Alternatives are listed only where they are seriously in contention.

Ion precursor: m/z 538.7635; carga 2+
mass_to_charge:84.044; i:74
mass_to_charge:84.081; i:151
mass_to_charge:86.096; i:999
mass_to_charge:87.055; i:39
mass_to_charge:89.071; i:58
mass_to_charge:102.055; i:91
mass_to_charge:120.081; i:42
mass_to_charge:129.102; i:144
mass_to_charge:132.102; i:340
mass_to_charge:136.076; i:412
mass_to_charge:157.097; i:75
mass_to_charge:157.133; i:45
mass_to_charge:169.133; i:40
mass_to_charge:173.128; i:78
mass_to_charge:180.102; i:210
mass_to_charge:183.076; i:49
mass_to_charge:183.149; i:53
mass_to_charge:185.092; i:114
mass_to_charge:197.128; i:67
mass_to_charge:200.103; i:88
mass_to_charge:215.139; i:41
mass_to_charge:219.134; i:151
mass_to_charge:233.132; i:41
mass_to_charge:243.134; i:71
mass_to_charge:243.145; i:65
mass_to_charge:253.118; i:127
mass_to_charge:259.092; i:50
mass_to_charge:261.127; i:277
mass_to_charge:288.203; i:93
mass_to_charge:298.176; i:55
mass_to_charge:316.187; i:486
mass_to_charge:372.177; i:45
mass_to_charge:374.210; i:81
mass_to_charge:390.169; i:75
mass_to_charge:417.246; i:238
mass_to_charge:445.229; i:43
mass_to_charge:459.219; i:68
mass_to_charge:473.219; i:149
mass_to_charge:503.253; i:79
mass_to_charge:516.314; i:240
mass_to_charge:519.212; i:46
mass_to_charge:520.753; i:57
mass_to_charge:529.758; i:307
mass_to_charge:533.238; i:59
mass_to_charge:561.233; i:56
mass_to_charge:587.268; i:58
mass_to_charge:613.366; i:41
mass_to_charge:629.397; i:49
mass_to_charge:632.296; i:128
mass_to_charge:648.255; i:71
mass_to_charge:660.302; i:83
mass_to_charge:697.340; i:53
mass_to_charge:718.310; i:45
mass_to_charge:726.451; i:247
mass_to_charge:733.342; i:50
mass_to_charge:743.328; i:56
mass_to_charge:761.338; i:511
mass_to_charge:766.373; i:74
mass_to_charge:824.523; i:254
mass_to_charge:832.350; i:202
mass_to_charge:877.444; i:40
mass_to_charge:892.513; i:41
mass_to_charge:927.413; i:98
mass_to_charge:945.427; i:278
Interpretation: IM[+15.9949]LEEEPSI
Match confidence: confident
Elemental formula: C46H77N9O18S
Calculated monoisotopic mass: 1075.5107 Da
Precursor error: +1.6 ppm
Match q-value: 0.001
Source protein: WD repeat and coiled-coil-containing protein (WDCP, Q9H6R7)
Protein positions: 431-439
Organism: Homo sapiens
Observed mass: 1075.512 Da
Order taken from the database: I1-M2
Assigned peaks: 84.044 (imm E-H2O); 86.096 (imm L/I); 102.055 (imm E); 132.102 (y1); 157.097 (int(PS-CO)); 185.092 (int(PS)); 197.128 (b2-CH4SO); 215.139 (int(LE-CO)); 219.134 (y2); 233.132 (a2); 243.134 (int(LE)); 259.092 (int(EE)); 261.127 (b2); 298.176 (y3-H2O); 316.187 (y3); 372.177 (int(LEE)); 374.210 (b3); 390.169 (int(M[+15.9949]LE)); 445.229 (y4); 503.253 (b4); 519.212 (int(M[+15.9949]LEE)); 529.758 (precursor-H2O++); 632.296 (b5); 697.340 (b6-CH4SO); 733.342 (a6); 743.328 (b6-H2O); 761.338 (b6); 927.413 (b8-H2O); 945.427 (b8)

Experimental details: This one is from Homo sapiens. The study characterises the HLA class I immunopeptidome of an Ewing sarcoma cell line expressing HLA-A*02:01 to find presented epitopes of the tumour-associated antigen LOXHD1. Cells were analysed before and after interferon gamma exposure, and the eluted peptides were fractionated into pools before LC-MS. Recorded for this sample: run type: fraction series; strain: SK-N-MC expressing HLA-A*02:01; material: cells; health: Ewing sarcoma; treatment: interferon gamma; dose: 100 IU/mL; time: 24 h; extract: HLA class I peptides (bb7.2 immunoprecipitation); fraction: 1. No protease was used to prepare these peptides. Spectra from Orbitrap Fusion, fragmentation method HCD.